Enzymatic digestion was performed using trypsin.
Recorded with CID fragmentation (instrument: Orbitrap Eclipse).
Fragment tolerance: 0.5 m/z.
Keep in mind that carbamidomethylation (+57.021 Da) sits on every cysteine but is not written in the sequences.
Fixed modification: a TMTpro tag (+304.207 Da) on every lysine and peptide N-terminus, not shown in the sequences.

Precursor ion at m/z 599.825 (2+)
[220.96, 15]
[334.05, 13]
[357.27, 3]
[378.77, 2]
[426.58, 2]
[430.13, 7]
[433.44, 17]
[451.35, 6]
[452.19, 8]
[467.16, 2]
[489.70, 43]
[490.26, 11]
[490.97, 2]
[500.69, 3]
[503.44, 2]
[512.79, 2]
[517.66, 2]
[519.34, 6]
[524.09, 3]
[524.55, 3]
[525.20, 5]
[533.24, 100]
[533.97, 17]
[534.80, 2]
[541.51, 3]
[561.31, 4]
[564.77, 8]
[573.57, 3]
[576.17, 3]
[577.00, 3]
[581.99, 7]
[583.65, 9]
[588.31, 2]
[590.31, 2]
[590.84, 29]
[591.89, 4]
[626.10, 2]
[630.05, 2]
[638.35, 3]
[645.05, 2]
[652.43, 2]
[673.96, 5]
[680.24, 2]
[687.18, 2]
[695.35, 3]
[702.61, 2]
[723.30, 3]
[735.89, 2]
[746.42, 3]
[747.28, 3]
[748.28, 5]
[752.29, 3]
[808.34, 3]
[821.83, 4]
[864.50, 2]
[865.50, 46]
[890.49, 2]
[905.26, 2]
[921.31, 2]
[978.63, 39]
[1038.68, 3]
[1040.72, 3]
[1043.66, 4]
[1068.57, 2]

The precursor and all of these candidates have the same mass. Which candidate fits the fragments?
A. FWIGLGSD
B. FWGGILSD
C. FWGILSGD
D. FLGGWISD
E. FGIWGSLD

Result: B, FWGGILSD.

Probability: 99%
Fragment ions: 865.50 b5, 978.63 b6, 590.84 precursor-H2O^2+, 220.96 y2, 334.05 y3, 452.19 b1, 561.31 y6, 747.28 y7, 752.29 b4, 638.35 b2, 695.35 b3